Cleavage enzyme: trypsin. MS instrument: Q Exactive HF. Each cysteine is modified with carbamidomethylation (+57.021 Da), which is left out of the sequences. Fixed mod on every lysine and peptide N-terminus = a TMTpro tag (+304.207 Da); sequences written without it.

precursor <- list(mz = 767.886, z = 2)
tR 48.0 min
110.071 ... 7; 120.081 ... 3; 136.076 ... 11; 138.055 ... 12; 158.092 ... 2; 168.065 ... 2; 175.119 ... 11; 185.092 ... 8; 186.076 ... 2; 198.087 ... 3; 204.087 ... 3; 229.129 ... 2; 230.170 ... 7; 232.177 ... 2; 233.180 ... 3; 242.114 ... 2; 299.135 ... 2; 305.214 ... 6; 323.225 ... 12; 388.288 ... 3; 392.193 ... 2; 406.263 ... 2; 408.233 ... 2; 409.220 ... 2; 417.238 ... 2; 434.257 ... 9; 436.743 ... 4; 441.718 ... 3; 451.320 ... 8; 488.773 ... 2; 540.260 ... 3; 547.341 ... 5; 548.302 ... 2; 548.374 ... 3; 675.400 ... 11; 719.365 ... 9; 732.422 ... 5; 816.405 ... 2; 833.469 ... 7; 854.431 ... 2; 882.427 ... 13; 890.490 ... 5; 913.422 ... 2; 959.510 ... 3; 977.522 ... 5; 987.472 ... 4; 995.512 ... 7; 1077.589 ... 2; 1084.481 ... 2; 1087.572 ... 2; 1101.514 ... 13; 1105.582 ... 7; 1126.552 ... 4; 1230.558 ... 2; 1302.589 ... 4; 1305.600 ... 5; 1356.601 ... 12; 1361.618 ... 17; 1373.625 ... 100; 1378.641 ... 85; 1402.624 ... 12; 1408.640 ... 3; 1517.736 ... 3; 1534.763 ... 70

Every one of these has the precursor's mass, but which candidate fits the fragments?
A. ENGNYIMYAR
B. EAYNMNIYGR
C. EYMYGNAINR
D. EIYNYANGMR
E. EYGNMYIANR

A
Ion matches (b and y): 12 for A, 3 for B, 3 for C, 4 for D and 3 for E.

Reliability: confident
Matched peaks: imm Y 136.076, y1-17 158.092, y1 175.119, y2-17 229.129, cleaved tag 305.214, y3-17 392.193, a1 406.263, y3 409.220, b1 434.257, y4 540.260, b2 548.302, b4 719.365, y6 816.405, a5 854.431, b5 882.427, y7-17 913.422, y8 987.472, b6 995.512, y9-17 1084.481, y9 1101.514, b7 1126.552, precursor 1534.763